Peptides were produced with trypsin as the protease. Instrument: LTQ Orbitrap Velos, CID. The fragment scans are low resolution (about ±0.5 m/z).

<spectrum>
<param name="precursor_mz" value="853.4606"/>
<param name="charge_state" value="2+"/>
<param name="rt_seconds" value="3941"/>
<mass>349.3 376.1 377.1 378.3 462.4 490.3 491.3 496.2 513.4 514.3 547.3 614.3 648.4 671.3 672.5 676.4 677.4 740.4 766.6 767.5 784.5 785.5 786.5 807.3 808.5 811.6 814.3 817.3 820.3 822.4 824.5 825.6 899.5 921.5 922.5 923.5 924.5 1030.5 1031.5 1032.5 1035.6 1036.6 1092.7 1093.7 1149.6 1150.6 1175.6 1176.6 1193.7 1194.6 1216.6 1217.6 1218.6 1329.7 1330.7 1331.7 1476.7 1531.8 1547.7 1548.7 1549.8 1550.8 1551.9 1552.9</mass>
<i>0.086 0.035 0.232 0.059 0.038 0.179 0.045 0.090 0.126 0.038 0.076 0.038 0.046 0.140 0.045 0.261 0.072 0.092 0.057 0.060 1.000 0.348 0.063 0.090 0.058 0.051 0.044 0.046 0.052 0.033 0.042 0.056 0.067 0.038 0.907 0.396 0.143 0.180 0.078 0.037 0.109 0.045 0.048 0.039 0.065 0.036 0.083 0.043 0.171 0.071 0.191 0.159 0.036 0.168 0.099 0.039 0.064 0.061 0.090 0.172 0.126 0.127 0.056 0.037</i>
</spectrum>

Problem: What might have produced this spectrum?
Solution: [TMT6plex]-FLGEMDLGTPLQR
Confidence: 0.99

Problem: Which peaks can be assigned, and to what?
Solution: 349.3 [a1+] | 377.1 [b1+] | 378.3 [b1+ iso1] | 462.4 [a2+] | 490.3 [b2+] | 491.3 [b2+ iso1] | 496.2 [y4-NH3+] | 513.4 [y4+] | 514.3 [y4+ iso1] | 547.3 [b3+] | 614.3 [y5+] | 648.4 [a4+] | 671.3 [y6+] | 672.5 [y6+ iso1] | 676.4 [b4+] | 677.4 [b4+ iso1] | 767.5 [y7-NH3+] | 784.5 [y7+] | 785.5 [y7+ iso1] | 807.3 [b5+] | 899.5 [y8+] | 922.5 [b6+] | 923.5 [b6+ iso1] | 1030.5 [y9+] | 1031.5 [y9+ iso1] | 1035.6 [b7+] | 1036.6 [b7+ iso1] | 1092.7 [b8+] | 1093.7 [b8+ iso1] | 1175.6 [b9-H2O+] | 1176.6 [b9-H2O+ iso1] | 1193.7 [b9+] | 1194.6 [b9+ iso1] | 1216.6 [y11+] | 1217.6 [y11+ iso1] | 1329.7 [y12+] | 1330.7 [y12+ iso1] | 1531.8 [b12+]